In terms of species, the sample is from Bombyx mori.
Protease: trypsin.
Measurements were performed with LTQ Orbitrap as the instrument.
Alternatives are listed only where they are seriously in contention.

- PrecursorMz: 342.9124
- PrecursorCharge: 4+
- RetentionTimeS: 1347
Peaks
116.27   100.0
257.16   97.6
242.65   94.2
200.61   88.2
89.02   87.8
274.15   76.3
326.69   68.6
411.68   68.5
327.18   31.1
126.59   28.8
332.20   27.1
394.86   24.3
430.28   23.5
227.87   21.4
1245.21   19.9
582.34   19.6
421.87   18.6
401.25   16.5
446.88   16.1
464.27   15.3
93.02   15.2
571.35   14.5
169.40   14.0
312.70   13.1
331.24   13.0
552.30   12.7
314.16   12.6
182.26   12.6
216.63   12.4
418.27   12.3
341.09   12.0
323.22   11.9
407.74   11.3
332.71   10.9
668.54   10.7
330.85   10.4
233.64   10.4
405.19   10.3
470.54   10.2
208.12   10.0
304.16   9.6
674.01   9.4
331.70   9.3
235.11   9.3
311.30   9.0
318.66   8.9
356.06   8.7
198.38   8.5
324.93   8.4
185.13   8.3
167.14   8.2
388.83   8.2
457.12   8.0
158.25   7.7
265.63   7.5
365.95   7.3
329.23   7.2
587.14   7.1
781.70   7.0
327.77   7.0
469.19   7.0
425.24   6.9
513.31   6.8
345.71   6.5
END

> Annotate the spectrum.
304.16 [y2 +ER], 216.63 [y3++ +K], 274.15 [y4++ +D], 405.19 [y6++ +FD], 394.86 [y9+++ +HVH], 314.16 [y10++++ +A], 411.68 [b7++], 469.19 [b8++ +D], 208.12 [y3-NH3++], 265.63 [y4-NH3++]

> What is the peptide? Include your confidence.
- N[Deamidated]AHVHFDDKER - 0.90